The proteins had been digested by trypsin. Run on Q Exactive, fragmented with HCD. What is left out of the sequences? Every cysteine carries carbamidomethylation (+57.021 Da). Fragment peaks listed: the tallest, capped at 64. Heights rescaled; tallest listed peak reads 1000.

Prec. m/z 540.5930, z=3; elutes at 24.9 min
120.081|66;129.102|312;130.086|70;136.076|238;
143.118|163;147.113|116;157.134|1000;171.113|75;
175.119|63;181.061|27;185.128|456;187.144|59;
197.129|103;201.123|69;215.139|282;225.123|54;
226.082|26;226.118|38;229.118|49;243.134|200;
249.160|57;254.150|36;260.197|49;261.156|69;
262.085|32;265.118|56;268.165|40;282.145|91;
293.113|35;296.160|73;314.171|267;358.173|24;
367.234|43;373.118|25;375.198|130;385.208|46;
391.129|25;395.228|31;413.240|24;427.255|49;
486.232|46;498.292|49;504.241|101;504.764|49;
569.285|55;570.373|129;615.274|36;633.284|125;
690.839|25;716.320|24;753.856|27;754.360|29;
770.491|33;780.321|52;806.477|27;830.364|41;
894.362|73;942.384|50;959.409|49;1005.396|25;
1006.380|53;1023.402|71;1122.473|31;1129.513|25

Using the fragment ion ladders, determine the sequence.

The precursor is at m/z 540.5930, its charge is 3+, and its neutral mass is 1618.757 Da.

In the y series, reading runs from the C-terminus and begins at water plus a proton (19.018):
y1 147.113: +128.095 = K
y2 261.156: +114.043 = N
y3 375.198: +114.042 = N
y4 504.241: +129.043 = E
y5 633.284: +129.043 = E
y6 780.321: +147.037 = M(+15.99)
y7 894.362: +114.041 = N
y8 1023.402: +129.040 = E
y9 1122.473: +99.071 = V
From the final y ion to the full peptide (MH+): 497.29 = an unread stretch

The b ladder begins at 1.007 (a proton) and is read from the N-terminus:
b2 185.128: +184.121 = a mass that would fit A + L/I
b3 314.171: +129.043 = E
b4 427.255: +113.084 = L/I
b5 498.292: +71.037 = A

These steps get as far as (184.121 Da)ELAVENM(ox)EENNK, leaving the gaps open. L is written for L/I.

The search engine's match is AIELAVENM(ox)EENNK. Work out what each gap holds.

AI weighs 184.121, for the gap of 184.121.
Peptide mass: 1618.751 Da (calculated).

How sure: 99%
Annotated peaks:
a2 157.134
b2 185.128
y1-18 129.102
internal-IE-28 215.139
b3 314.171
internal-IE 243.134
internal-AV-28 143.118
y3 375.198
y5 633.284
y1 147.113
y4 504.241
internal-AV 171.113
b3-18 296.160
y7 894.362
y8 1023.402
y1-17 130.086
y2 261.156
internal-VE-28 201.123
internal-IE-18 225.123
y8-17 1006.380
y6 780.321
b5 498.292
y8-64 959.409
internal-VE 229.118
b4 427.255
y4-18 486.232
y7-64 830.364
y5-18 615.274
internal-NM(ox) 262.085
y9 1122.473
internal-ENM(ox) 391.129
y8-18 1005.396
y10-64 1129.513
internal-ENM(ox)-18 373.118
internal-ELAV 413.240
y6-64 716.320
y3-17 358.173